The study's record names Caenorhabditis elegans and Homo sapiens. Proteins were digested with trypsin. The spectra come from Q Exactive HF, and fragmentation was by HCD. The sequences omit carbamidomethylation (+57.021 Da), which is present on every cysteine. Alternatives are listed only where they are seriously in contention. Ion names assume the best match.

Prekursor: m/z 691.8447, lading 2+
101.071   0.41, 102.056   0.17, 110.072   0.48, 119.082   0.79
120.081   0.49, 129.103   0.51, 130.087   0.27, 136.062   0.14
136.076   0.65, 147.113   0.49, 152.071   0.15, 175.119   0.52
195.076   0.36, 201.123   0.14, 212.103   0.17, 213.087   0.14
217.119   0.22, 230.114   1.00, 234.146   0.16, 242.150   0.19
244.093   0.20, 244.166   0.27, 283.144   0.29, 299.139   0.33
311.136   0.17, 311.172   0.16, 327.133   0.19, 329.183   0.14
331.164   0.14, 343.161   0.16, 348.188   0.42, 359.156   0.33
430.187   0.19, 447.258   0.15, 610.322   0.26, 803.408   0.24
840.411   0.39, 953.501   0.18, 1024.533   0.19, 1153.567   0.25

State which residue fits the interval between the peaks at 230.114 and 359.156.
Spacing 129.042 -> glutamate (E), residue mass 129.043.

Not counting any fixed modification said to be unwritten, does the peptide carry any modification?
No, there is none to report.

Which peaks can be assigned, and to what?
147.11 y1 +K, 234.15 y2 +S, 348.19 y3 +N, 447.26 y4 +V, 610.32 y5 +Y, 840.41 y7 +TE, 953.50 y8 +I, 1024.53 y9 +A, 1153.57 y10 +E, 230.11 b2 +TQ, 359.16 b3 +E, 129.10 y1-H2O, 130.09 y1-NH3, 217.12 y2-NH3, 212.10 b2-H2O, 213.09 b2-NH3, 331.16 a3, 101.07 imm. Q, 102.06 imm. E, 136.08 imm. Y

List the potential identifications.
TQEAITEYVNSK [0.99]

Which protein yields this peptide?
Cathepsin B-like cysteine proteinase 4 (cpr-4, P43508, Caenorhabditis elegans), residues 24 to 35.

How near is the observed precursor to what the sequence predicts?
Compared with the calculated m/z (691.8435), the error amounts to +1.7 ppm.

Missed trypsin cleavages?
None were missed.

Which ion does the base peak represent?
It is b2 at m/z 230.114: the first 2 residues (TQ), charge 1+.